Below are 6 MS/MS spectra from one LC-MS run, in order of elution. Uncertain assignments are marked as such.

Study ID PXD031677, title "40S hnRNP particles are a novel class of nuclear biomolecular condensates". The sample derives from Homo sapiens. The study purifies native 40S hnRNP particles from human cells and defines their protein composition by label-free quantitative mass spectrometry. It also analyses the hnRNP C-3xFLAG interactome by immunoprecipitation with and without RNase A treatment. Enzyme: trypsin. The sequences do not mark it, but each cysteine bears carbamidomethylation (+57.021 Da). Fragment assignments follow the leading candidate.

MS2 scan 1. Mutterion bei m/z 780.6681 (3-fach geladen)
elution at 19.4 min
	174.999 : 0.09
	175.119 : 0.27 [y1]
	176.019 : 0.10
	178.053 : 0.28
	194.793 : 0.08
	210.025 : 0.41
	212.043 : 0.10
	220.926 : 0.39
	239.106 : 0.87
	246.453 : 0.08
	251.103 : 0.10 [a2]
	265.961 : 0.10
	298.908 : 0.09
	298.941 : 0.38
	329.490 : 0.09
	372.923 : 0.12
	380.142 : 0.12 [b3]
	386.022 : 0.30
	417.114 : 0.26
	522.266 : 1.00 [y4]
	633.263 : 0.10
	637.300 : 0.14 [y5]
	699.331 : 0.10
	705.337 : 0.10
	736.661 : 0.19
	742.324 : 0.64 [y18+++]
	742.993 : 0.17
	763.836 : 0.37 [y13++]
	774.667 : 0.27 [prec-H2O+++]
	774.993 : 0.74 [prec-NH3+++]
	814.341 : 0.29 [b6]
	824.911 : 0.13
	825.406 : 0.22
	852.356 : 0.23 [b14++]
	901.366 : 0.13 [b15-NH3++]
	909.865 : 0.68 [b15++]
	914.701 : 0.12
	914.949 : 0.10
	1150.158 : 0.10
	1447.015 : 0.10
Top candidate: DYTYRDYGHSSSRDDYPSR - fairly high, 90%
Modifications: none; Chemical formula: C99H138N30O37; Theoretical neutral mass: 2338.9839 Da; Share of listed intensity explained: 49%; Cleavages seen: 6 of 18; Precursor neutral mass: 2338.982 Da; Residues whose order the peaks leave open: Y2-T3, Y4-D6, Y7-D14, Y16-S18

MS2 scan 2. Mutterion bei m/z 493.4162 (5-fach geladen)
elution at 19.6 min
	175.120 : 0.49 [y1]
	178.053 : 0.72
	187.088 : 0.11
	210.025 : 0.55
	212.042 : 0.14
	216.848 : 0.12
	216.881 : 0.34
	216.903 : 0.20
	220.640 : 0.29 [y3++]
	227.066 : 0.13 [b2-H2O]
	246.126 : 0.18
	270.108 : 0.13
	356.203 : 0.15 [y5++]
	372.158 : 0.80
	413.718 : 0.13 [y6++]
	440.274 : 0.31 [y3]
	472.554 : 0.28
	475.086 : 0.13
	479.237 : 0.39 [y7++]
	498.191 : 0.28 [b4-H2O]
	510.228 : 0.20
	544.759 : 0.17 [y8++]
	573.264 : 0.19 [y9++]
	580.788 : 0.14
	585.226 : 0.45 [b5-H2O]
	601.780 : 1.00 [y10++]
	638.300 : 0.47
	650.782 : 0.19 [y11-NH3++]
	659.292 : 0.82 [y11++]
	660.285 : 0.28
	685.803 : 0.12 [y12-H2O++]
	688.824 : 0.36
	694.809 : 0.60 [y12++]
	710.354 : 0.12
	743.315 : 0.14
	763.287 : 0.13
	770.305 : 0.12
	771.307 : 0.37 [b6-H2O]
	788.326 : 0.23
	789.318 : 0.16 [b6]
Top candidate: EDDRSWQGTADGGMMDRDHKR - high, 99%
Modifications: none; Chemical formula: C97H151N35O37S2; Theoretical neutral mass: 2462.0452 Da; Share of listed intensity explained: 51%; Cleavages seen: 11 of 20; Protein: Scaffold attachment factor B1 (SAFB, Q15424); Protein positions: 828-848; Precursor neutral mass: 2462.045 Da; Residues whose order the peaks leave open: E1-W6, Q7-T9, R17-D18, H19-K20

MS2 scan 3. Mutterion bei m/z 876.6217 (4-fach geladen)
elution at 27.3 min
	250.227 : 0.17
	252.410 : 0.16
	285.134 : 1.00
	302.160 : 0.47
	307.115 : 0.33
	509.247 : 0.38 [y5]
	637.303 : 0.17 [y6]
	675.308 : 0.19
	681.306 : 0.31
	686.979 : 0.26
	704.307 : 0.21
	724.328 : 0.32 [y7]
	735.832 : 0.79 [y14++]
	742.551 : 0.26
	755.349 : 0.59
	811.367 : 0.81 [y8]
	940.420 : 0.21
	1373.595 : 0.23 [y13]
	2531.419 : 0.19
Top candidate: QGGYSQSNYNSPGSGQNYSGPPSSYQSSQGGYGR - low, 60%
Precursor neutral mass: 3502.458 Da

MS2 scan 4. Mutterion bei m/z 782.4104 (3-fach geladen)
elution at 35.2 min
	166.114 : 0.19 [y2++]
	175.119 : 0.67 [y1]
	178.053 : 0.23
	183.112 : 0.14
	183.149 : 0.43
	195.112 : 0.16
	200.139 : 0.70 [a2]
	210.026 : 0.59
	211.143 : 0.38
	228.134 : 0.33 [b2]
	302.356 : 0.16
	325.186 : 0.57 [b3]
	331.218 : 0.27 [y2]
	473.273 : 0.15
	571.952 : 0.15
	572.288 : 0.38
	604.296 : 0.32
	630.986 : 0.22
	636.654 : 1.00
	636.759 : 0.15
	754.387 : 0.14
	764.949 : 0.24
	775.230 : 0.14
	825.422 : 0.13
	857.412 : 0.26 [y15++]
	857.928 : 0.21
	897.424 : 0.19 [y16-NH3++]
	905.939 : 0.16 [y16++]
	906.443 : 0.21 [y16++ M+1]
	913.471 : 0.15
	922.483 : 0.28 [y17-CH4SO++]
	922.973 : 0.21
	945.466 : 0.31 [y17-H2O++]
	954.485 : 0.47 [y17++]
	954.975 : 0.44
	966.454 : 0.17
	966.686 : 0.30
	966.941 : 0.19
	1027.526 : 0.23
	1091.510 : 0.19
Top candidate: NLPLPPPPPPRGGDLM(+15.99)AYDRR - fairly high, 90%
Modifications: oxidation on M16; Chemical formula: C104H165N31O29S; Theoretical neutral mass: 2344.2110 Da; Share of listed intensity explained: 39%; Cleavages seen: 7 of 20; Protein: Heterogeneous nuclear ribonucleoprotein K (HNRNPK, P61978); Protein positions: 306-326; Precursor neutral mass: 2344.209 Da; Residues whose order the peaks leave open: N1-L2, P7-D19

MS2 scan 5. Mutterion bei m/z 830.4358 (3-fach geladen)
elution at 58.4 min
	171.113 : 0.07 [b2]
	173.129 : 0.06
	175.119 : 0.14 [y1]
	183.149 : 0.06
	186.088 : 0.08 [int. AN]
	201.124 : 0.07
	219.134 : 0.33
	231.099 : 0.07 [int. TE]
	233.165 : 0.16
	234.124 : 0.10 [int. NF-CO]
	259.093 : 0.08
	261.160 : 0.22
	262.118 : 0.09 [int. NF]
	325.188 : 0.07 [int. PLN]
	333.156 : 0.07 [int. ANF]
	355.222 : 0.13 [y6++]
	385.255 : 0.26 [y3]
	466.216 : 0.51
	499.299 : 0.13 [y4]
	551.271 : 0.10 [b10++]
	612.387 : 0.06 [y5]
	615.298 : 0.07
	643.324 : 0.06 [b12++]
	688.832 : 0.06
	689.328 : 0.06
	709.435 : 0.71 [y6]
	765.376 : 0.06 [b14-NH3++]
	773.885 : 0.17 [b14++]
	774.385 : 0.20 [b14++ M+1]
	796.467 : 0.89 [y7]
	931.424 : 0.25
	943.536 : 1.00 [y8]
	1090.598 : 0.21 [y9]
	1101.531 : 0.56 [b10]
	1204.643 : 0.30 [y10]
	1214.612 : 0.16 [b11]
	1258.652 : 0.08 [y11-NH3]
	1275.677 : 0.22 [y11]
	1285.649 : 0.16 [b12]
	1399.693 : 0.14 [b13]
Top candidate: GLPFRATENDIANFFSPLNPIR - high, 99%
Modifications: none; Chemical formula: C114H173N31O32; Theoretical neutral mass: 2488.2863 Da; Share of listed intensity explained: 76%; Cleavages seen: 12 of 21; Protein: Heterogeneous nuclear ribonucleoprotein H3 (HNRNPH3, P31942); Protein positions: 201-222; Precursor neutral mass: 2488.286 Da; Residues whose order the peaks leave open: G1-L2, P3-D10, P20-I21

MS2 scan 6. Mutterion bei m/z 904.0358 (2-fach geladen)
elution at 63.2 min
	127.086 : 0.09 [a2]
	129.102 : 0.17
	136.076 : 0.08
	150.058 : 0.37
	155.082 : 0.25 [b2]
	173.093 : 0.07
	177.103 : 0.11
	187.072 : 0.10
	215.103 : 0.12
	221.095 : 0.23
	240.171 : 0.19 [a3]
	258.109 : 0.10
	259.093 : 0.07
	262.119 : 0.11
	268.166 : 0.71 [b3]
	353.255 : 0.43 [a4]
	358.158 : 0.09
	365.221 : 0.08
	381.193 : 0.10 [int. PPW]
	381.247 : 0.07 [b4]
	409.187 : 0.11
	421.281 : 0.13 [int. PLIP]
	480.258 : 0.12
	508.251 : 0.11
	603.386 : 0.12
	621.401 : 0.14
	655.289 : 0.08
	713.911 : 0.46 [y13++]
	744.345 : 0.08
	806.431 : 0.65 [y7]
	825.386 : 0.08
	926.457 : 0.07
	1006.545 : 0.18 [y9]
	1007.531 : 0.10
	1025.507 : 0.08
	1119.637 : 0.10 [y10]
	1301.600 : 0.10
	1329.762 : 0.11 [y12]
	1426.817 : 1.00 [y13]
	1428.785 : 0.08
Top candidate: GPLIPPLLSLPPPPWGR - fairly high, 90%
Modifications: none; Chemical formula: C89H139N21O19; Theoretical neutral mass: 1806.0556 Da; Share of listed intensity explained: 60%; Cleavages seen: 7 of 16; Protein: Proline-rich protein 3 (PRR3, P79522); Protein positions: 67-83; Precursor neutral mass: 1806.057 Da; Residues whose order the peaks leave open: G1-P2, P6-L7, S9-L10, P11-R17